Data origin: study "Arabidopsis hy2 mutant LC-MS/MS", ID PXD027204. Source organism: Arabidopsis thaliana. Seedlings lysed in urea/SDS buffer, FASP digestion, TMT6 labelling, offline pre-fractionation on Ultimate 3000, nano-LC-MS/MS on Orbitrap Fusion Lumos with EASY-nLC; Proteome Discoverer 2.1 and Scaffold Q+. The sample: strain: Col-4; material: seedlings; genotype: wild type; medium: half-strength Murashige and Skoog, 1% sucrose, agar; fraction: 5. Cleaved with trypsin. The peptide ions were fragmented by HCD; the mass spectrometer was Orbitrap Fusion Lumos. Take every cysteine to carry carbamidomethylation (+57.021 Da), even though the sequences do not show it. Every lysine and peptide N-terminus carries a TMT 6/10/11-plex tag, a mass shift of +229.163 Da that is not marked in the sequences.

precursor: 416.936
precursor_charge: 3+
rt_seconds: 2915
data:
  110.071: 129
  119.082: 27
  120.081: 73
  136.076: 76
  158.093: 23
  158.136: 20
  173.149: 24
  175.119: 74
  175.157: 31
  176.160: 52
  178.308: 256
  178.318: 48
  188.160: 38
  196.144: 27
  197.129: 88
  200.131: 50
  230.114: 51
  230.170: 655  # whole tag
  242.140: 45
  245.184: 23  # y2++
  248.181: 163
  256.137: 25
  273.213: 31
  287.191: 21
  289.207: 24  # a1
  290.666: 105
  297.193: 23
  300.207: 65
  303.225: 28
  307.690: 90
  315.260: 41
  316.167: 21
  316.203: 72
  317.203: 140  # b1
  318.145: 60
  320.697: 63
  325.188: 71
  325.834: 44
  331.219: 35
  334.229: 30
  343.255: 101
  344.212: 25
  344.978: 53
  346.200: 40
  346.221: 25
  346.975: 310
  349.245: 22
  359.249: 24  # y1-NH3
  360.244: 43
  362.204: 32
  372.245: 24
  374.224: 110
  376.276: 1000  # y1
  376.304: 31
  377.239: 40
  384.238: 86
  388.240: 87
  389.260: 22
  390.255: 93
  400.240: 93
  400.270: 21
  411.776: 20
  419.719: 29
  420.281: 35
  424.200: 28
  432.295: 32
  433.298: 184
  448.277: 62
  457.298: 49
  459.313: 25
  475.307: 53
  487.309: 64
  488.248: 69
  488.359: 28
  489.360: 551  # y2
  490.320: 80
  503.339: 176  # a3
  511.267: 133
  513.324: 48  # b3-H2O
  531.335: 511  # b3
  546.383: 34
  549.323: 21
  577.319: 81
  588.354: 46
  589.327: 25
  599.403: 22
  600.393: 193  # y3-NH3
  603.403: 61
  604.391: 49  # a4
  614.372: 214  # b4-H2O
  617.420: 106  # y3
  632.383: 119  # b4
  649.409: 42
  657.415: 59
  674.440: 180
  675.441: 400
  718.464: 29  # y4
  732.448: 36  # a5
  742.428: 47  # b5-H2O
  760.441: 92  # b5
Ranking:
- SLTTQIK: 45%
- SLTTQLK: 45%
I/L variants: identical fragment masses.
Observed mass: 1247.786 Da